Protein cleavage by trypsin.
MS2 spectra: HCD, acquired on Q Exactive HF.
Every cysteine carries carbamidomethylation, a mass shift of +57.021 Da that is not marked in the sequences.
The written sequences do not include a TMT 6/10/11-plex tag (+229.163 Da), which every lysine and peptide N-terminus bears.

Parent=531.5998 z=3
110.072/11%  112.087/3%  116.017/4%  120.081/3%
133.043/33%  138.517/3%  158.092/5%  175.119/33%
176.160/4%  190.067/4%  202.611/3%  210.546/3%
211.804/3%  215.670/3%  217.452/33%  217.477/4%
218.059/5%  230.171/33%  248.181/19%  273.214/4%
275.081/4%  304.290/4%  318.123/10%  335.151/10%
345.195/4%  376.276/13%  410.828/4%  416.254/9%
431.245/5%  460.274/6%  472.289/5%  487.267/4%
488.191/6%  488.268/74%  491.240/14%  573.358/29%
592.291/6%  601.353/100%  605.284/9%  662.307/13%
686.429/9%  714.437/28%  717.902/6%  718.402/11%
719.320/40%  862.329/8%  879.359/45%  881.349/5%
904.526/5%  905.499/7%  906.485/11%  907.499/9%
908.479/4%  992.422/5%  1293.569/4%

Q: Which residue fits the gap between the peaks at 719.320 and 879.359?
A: The match is cysteine (C) with carbamidomethylation: gap 160.039, residue mass 160.031.

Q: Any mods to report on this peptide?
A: No, nothing to report.

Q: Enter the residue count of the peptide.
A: It contains 13 residues.

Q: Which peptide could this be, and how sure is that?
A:
1) SNGLICGGNGVCR, 0.99

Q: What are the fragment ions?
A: 601.353 -> b4, 488.268 -> b3, 879.359 -> y8, 719.320 -> y7, 175.119 -> y1, 133.043 -> C(cam) immonium, 230.171 -> tag ion, 573.358 -> a4, 714.437 -> b5, 491.240 -> y4, 662.307 -> y6, 335.151 -> y2, 318.123 -> y2-NH3, 605.284 -> y5, 862.329 -> y8-NH3, 460.274 -> a3, 158.092 -> y1-NH3, 431.245 -> b2, 218.059 -> int. CG, 275.081 -> int. CGG, 112.087 -> R-NH3 immonium